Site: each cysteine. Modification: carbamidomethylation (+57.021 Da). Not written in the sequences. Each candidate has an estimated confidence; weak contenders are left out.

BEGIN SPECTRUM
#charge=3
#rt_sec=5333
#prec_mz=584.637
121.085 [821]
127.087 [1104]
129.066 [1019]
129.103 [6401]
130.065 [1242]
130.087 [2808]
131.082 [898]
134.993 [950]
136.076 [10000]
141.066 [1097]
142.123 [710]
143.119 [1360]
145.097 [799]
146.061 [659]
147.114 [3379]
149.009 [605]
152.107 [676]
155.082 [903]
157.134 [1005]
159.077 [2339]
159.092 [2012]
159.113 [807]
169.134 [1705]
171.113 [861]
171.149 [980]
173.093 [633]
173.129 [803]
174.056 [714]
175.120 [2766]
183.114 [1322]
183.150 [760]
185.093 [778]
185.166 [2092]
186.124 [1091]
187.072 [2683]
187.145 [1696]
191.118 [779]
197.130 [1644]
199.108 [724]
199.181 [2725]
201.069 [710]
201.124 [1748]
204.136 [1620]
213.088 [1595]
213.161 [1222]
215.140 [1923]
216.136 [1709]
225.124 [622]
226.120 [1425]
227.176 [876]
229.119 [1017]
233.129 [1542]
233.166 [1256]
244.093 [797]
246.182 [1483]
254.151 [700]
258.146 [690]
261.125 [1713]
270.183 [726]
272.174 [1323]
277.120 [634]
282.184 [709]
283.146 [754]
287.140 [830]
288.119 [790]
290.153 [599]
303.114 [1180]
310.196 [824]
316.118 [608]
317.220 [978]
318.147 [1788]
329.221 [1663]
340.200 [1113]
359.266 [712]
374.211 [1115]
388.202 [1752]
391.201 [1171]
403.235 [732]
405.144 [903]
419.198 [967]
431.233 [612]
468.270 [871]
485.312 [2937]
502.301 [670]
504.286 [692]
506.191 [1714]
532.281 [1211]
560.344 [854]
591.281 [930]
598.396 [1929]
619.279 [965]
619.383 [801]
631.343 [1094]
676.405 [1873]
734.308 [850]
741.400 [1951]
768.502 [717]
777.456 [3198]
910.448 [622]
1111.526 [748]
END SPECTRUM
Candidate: TGEW[Dioxidation]LDQLTGPYIVK
Estimated probability: 90%
Calculated monoisotopic mass: 1750.8778 Da
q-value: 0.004
Measured neutral mass: 1750.889 Da
Residues whose order the peaks leave open: T1-G2, Q7-L8, P11-Y12
Peak annotations: Imm-Y (136.076), y1-H2O (129.103), y1 (147.114), y7 (777.456), y1-NH3 (130.087), b2 (159.077), Imm-W (159.092), y6 (676.405), internal GPY (318.147), b4 (506.191), y2 (246.182), internal PYI (374.211), b2-H2O (141.066), internal TGPY (419.198), b5 (619.279), a5 (591.281), internal GEW[Dioxidation] (405.144), a2 (131.082), b6 (734.308), y5^2+ (310.196), y5 (619.383), b3 (288.119), y3 (359.266), internal GPYI (431.233)

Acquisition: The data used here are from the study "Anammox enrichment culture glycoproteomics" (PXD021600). Organisms in this study: Candidatus Kuenenia stuttgartensis and Candidatus Brocadia sapporoensis. The study characterises the surface-layer protein glycosylation of anammox bacteria, mainly Ca. Kuenenia stuttgartiensis, using a new untargeted glycoproteomics approach that bins glycan masses from high-resolution shotgun proteomics data. Enrichment culture biomass and a gel-isolated putative surface-layer protein of Ca. Brocadia sapporoensis were analysed. Sample details: material: enrichment culture biomass. Enzyme: trypsin. The instrument in this experiment was Q Exactive; ions were fragmented by HCD.